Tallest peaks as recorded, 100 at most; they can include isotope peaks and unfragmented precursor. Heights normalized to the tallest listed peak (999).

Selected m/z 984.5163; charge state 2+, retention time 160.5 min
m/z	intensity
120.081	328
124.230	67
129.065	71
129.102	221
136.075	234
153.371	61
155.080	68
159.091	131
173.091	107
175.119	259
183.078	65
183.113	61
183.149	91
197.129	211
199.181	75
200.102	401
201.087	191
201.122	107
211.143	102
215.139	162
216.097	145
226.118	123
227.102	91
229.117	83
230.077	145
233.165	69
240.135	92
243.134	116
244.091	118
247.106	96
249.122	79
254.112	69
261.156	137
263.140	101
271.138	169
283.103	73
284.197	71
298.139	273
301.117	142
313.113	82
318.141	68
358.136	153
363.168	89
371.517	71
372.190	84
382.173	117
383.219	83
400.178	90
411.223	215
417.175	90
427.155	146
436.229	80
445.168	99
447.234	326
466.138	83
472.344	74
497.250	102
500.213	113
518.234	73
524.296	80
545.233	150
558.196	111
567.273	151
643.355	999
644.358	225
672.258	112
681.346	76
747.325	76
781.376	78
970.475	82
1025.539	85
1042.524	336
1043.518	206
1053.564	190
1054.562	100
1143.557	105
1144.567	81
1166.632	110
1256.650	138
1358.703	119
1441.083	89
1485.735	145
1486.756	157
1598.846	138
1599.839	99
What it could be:
- NDQSMIILPEAIPVWNK (confidence 0.90)
Mods: none | Chemical formula: C89H142N22O26S | Calculated monoisotopic mass: 1967.0186 Da | Mass error: -0.3 ppm | Intensity explained: 32% | Bonds covered: 7 of 16 | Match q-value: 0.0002 | Taxon: Proteus mirabilis | Measured neutral mass: 1967.018 Da | Order not shown by the fragments: N1-D2, M5-L8, P9-I12, P13-V14, N16-K17
Peak annotations: y2 at 261.16, y3 at 447.23, y5 at 643.36, y9 at 1053.56, b2 at 230.08, b3 at 358.14, b4 at 445.17, y1-H2O at 129.10, b4-H2O at 427.16, b5-H2O at 558.20, b6-NH3 at 672.26, a4 at 417.18, internal PEA at 298.14, internal LPEA at 411.22, internal PVWN at 497.25, Imm-W at 159.09, y5 M+1 at 644.36, y9 M+1 at 1054.56

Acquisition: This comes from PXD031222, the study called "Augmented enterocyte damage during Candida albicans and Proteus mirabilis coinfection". Organisms in this study: Candida albicans and Proteus mirabilis HI4320. The sample: strain: HI4320; medium: KBM cell culture medium; treatment: none (unconditioned medium); time: 5 h. Peptides were generated by digestion with trypsin. The spectra were recorded on Q Exactive HF.